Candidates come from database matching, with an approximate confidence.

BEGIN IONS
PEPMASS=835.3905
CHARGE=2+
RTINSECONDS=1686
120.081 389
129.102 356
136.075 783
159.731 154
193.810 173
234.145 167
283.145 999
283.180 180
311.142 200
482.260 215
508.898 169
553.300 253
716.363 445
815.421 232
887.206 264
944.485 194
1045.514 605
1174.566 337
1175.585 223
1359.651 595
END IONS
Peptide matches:
  YFGQETEVYATFSK | 99%
Elemental formula: C78H108N16O25 | Error: -0.4 ppm | Explained intensity: 83% | Bonds covered: 9 of 13 | Protein match: Ribosome hibernation promoting factor (raiA, A0A4P9CE77) | Protein positions: 30-43 | Species: Eubacterium maltosivorans
Peak annotations: 120.081 is Imm-F | 129.102 is y1-H2O | 136.075 is Imm-Y | 234.145 is y2 | 283.145 is a2 | 311.142 is b2 | 482.260 is y4 | 553.300 is y5 | 716.363 is y6 | 815.421 is y7 | 944.485 is y8 | 1045.514 is y9 | 1174.566 is y10 | 1359.651 is y12

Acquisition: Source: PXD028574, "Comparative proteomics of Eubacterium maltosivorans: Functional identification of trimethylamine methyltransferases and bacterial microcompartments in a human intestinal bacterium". Derived from Eubacterium maltosivorans. Recorded for this sample: material: cells; medium: basal medium with 2.5 g/L peptone and 2.5 g/L yeast extract; time: late exponential phase. Digestion enzyme: trypsin. Fragmentation was carried out by HCD, with Orbitrap Exploris 480 as the instrument.